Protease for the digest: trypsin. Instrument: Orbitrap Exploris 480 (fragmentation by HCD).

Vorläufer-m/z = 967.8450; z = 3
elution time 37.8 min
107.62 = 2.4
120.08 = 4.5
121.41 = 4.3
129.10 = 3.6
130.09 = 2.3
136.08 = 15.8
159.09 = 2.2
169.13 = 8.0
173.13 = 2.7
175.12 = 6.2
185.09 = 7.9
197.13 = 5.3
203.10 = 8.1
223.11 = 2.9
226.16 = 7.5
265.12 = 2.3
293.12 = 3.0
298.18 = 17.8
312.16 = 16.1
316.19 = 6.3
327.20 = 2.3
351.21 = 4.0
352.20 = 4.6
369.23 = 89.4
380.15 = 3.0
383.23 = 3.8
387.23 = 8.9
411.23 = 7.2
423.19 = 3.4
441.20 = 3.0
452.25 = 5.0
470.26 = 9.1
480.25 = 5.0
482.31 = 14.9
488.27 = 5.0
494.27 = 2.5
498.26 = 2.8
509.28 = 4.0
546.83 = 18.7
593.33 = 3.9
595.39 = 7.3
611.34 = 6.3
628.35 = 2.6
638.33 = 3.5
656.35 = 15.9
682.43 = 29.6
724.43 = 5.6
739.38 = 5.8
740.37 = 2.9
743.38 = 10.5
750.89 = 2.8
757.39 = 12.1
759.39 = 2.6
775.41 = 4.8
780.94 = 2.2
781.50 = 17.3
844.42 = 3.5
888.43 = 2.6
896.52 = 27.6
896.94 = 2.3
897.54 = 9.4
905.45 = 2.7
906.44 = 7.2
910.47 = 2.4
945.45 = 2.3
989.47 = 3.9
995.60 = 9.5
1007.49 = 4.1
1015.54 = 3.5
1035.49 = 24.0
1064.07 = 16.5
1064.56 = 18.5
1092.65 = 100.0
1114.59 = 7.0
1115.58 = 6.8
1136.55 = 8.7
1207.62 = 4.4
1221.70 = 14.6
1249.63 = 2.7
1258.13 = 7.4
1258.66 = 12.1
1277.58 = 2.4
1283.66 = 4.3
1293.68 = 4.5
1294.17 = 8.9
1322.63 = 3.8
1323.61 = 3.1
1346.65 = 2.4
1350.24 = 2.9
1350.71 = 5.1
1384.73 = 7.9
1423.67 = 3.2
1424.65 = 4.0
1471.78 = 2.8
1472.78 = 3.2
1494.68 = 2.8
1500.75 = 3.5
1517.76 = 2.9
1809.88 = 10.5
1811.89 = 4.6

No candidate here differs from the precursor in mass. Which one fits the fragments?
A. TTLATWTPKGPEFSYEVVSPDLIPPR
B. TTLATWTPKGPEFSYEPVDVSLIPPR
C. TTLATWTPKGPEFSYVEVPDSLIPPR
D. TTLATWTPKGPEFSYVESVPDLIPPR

B, which is TTLATWTPKGPEFSYEPVDVSLIPPR. Totals of matched b and y ions: 26 for A, 30 for B, 23 for C and 22 for D.

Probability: 0.99
Identified fragments: 120.08: Imm-F, 136.08: Imm-Y, 159.09: Imm-W, 169.13: int(PV-CO), 175.12: y1, 185.09: b2-H2O, 197.13: int(PV), 203.10: b2, 226.16: int(PK), 265.12: int(YE-CO), 293.12: int(YE), 298.18: b3-H2O, 312.16: int(PVD), 316.19: b3, 327.20: int(TPK), 352.20: y3-NH3, 369.23: y3, 380.15: int(SYE), 387.23: b4, 411.23: int(PVDV), 441.20: int(EPVD), 470.26: b5-H2O, 482.31: y4, 488.27: b5, 498.26: int(PVDVS), 546.83: y10++, 595.39: y5, 611.34: y11++, 656.35: b6-H2O, 682.43: y6, 757.39: b7-H2O, 759.39: b14++, 775.41: b7, 781.50: y7, 896.52: y8, 896.94: b16-NH3++, 905.45: b16++, 945.45: b17-NH3++, 995.60: y9, 1015.54: y18++, 1064.07: y19++, 1092.65: y10, 1114.59: y20++, 1207.62: y21++, 1221.70: y11, 1249.63: y22-NH3++, 1258.13: y22++, 1258.66: b23-NH3++, 1283.66: b12, 1293.68: y23++, 1294.17: y23++ M+1, 1384.73: y12, 1471.78: y13, 1472.78: y13 M+1, 1500.75: b14-NH3, 1517.76: b14, 1809.88: b16